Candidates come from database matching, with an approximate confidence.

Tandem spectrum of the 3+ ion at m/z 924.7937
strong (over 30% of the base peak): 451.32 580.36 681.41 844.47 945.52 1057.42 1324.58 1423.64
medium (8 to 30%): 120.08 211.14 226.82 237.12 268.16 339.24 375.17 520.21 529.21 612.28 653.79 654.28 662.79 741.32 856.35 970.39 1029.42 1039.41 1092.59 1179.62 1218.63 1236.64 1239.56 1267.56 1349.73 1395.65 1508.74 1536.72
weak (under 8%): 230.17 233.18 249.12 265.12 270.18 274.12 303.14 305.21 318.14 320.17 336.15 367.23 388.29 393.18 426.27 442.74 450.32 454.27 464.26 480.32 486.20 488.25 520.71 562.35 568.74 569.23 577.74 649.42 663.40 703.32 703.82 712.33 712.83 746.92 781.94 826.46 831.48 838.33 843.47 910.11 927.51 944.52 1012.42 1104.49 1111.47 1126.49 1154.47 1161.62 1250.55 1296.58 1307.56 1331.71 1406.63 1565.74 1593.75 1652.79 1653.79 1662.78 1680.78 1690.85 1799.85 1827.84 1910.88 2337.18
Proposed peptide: YRYEEDNSPLGVIGSFTYTEK(+304.21) (confidence 99%)
Formula: C119[13C]7H187N27[15N]2O41
Precursor mass error: -0.8 ppm
Matched intensity: 89%
Measured neutral mass: 2771.359 Da
Fragment matches:
m/z 681.41: y_3
m/z 451.32: y_1
m/z 580.36: y_2
m/z 844.47: y_4
m/z 945.52: y_5
m/z 1324.58: b_11
m/z 1057.42: b_8
m/z 1423.64: b_12
m/z 1395.65: a_12
m/z 1236.64: y_8
m/z 856.35: b_6
m/z 1039.41: b_8-18
m/z 1267.56: b_10
m/z 654.28: b_11-17(2+)
m/z 662.79: b_11(2+)
m/z 1092.59: y_6
m/z 1508.74: a_13
m/z 1029.42: a_8
m/z 970.39: b_7
m/z 268.16: int PLG
m/z 120.08: immonium F
m/z 1239.56: a_10
m/z 237.12: int TY-28
m/z 1179.62: y_7
m/z 1218.63: y_8-18
m/z 1536.72: b_13
m/z 612.28: b_4
m/z 1349.73: y_9
m/z 529.21: b_8(2+)
m/z 653.79: b_11-18(2+)
m/z 741.32: b_5
m/z 520.21: b_8-18(2+)
m/z 211.14: int PL
m/z 562.35: y_2-18
m/z 305.21: cleaved tag
m/z 927.51: y_5-18
m/z 712.83: b_12(2+) isotope
m/z 663.40: y_3-18
m/z 826.46: y_4-18
m/z 367.23: int PLGV
m/z 712.33: b_12(2+)
m/z 265.12: int TY
m/z 520.71: b_8-17(2+)
m/z 703.82: b_12-17(2+)
m/z 393.18: int GSFT
m/z 303.14: b_2-17
m/z 318.14: int SFT-18
m/z 464.26: y_5-18(2+)
m/z 1593.75: b_14
m/z 577.74: b_9(2+)
m/z 320.17: b_2
m/z 568.74: b_9-18(2+)
m/z 249.12: int FT
m/z 569.23: b_9-17(2+)
m/z 1662.78: b_15-18
m/z 336.15: int SFT
m/z 1296.58: a_11
m/z 1331.71: y_9-18
m/z 1799.85: a_16
m/z 1653.79: a_15 isotope
m/z 1680.78: b_15
m/z 270.18: int LGV
m/z 1406.63: b_12-17
m/z 1307.56: b_11-17
m/z 703.32: b_12-18(2+)
m/z 1652.79: a_15
m/z 1827.84: b_16
m/z 1161.62: y_7-18
m/z 1154.47: b_9
m/z 480.32: int PLGVI
m/z 1910.88: b_17-18
m/z 838.33: b_6-18

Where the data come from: The protease used was trypsin. Measured on Orbitrap Fusion Lumos.